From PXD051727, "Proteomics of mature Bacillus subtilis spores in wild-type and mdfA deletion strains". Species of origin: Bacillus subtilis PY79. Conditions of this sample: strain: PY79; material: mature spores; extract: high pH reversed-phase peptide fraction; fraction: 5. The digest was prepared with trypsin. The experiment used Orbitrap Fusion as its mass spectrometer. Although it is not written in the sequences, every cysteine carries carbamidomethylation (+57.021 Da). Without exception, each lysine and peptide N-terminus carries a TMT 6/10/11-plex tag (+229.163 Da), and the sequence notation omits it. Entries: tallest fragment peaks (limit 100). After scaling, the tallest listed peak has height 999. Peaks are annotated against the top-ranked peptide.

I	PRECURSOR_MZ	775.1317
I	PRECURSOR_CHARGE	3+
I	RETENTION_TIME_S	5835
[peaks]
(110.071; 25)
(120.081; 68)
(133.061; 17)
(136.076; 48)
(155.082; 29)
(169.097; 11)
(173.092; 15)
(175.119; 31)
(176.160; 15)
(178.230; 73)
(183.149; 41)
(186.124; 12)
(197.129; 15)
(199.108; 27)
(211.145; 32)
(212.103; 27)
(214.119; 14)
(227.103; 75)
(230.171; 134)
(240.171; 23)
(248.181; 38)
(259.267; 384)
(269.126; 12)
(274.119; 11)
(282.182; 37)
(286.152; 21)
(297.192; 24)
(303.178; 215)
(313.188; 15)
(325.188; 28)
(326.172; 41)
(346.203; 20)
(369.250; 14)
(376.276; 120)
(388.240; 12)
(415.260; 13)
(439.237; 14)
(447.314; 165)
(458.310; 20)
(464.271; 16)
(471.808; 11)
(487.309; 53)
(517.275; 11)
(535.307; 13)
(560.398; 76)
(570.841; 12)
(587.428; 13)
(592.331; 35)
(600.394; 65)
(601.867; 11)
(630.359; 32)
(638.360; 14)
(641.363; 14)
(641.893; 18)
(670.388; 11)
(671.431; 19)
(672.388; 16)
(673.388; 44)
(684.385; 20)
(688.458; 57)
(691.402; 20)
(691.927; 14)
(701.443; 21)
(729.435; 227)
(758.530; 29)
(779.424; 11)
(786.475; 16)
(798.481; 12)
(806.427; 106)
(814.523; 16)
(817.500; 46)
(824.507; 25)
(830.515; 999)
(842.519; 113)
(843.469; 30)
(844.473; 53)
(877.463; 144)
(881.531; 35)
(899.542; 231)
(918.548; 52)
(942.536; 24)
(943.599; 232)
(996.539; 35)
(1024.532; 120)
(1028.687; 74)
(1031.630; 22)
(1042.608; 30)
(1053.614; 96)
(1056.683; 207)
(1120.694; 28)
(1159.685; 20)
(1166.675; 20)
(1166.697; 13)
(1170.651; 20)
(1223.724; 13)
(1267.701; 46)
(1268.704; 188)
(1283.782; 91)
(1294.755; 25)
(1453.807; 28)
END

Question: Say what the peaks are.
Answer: {"y1": 175.119, "tag ion": 230.171, "y2-NH3": 286.152, "y2": 303.178, "VVN internal": 313.188, "PEV internal": 326.172, "y4": 517.275, "b1": 587.428, "y5": 630.359, "b8(2+)": 641.893, "b4": 830.515, "y7": 843.469, "y8": 942.536, "b5": 943.599, "a6": 1028.687, "b6": 1056.683, "y10": 1170.651, "y11": 1267.701}

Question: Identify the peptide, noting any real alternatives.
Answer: KAGDIIPEVVNVLVDQR [firm, 99%]

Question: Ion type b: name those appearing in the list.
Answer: b1, b4, b5, b6 and b8.

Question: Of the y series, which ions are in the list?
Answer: y1, y2, y4, y5, y7, y8, y10 and y11.

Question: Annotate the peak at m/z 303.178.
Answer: The identity of the m/z 303.178 peak is y2: the last 2 residues (QR), charge 1+.